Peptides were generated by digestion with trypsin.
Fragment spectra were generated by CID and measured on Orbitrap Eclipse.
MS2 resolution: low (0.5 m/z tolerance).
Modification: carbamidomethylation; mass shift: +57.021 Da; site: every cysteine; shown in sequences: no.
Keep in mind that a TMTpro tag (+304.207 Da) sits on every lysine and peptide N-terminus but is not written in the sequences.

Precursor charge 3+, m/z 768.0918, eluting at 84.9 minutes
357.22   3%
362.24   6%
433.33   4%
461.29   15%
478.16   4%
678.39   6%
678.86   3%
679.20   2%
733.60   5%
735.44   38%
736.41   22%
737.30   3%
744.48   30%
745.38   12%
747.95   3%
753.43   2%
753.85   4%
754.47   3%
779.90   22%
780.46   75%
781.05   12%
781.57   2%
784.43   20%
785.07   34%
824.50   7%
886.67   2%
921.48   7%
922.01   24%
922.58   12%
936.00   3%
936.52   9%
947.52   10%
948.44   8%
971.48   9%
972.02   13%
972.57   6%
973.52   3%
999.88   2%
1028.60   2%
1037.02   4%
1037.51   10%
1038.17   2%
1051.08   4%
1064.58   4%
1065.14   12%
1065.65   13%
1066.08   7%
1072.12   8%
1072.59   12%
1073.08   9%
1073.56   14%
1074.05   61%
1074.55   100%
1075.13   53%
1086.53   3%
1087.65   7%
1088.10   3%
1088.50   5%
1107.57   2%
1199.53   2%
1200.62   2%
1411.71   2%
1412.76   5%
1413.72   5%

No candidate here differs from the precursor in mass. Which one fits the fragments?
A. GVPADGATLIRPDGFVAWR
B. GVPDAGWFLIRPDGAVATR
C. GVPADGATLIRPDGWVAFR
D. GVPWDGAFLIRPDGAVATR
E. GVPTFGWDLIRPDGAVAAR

GVPADGATLIRPDGFVAWR, choice A. Matches (b and y ions) = 16 for A, 7 for B, 14 for C, 7 for D and 6 for E.

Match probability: 99%
What each peak is:
y6 735.44
y8 947.52
y14++ 779.90
y17++ 921.48
b1 362.24
b2 461.29
b5 744.48
b13++ 784.43
b15++ 886.67
b16++ 936.52
b17++ 972.02
b18++ 1064.58
a2 433.33
y6 iso1 736.41
b5 iso1 745.38